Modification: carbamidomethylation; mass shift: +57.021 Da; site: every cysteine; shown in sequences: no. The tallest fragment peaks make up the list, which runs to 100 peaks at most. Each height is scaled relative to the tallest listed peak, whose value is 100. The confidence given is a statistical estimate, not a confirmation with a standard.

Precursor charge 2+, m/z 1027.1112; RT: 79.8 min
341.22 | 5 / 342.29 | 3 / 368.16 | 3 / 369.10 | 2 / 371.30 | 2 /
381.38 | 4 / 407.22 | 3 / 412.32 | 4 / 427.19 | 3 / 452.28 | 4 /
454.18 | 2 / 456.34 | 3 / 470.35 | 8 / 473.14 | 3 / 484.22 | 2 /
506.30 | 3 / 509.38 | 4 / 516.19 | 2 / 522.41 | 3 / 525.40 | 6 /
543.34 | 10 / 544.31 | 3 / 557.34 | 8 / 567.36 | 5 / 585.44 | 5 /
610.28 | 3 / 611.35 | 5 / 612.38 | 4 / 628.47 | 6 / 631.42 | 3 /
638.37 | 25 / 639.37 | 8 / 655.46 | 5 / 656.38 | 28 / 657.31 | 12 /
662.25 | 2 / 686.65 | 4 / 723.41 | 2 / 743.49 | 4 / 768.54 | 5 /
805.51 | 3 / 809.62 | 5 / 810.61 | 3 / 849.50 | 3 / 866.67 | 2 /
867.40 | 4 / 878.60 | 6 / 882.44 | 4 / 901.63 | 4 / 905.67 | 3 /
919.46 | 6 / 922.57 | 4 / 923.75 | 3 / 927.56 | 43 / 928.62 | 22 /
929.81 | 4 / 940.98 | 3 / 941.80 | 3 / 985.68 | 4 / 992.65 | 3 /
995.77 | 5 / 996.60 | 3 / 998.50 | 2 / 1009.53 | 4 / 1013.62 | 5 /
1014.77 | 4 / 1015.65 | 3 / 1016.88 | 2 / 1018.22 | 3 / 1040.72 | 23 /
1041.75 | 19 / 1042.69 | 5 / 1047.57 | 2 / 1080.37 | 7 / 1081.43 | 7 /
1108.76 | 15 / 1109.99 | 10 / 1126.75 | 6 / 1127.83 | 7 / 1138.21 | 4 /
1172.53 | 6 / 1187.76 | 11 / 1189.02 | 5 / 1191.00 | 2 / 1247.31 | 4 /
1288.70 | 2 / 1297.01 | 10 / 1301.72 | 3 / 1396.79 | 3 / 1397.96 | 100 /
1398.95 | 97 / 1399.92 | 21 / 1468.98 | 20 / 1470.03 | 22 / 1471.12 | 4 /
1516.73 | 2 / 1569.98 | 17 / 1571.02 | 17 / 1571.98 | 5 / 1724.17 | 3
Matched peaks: 456.34 is a4, 557.34 is y5 or a5, 567.36 is b5-H2O, 585.44 is b5, 628.47 is a6, 638.37 is b6-H2O, 639.37 is b6-H2O isotope, 656.38 is b6, 657.31 is b6 isotope, 743.49 is y7, 866.67 is b8, 878.60 is y16++, 927.56 is y9, 928.62 is y9 isotope, 985.68 is a9, 1013.62 is b9, 1014.77 is b9 isotope, 1040.72 is y10, 1041.75 is y10 isotope, 1108.76 is b10-H2O, 1126.75 is b10, 1187.76 is y11, 1397.96 is y13, 1398.95 is y13 isotope, 1468.98 is y14, 1470.03 is y14 isotope, 1569.98 is y15, 1571.02 is y15 isotope
Best match: LLAWTAPLFLPSGELLALK
Certainty: very strong
Alternative assignments: n/a
PTMs: none; Elemental formula: C101H161N21O24; Calculated monoisotopic mass: 2052.2023 Da; Bond coverage: 8 of 18; Organism: Cutibacterium granulosum; Precursor neutral mass: 2052.208 Da; Residues whose order the peaks leave open: L1-A3, P7-L8, P11-S12, G13-K19

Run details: Material from Cutibacterium granulosum DSM 20700 was analysed. Proteins were digested with trypsin. Run on Orbitrap Fusion Lumos, fragmented with CID. Fragment m/z values are accurate only to about 0.5.